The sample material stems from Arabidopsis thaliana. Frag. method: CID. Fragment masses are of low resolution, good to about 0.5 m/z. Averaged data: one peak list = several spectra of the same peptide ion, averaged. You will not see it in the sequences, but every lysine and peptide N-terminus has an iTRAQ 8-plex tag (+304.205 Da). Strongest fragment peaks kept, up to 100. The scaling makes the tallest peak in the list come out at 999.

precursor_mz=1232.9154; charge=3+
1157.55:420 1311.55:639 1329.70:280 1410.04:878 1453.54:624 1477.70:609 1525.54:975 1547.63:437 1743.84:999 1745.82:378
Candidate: LSGDDVGELHYHYYPVAPATAEQVMEEATAE 60%
Assignments:
y(17): 1743.84
b(23)(2+): 1410.04
y(26)(2+): 1453.54
y(15): 1547.63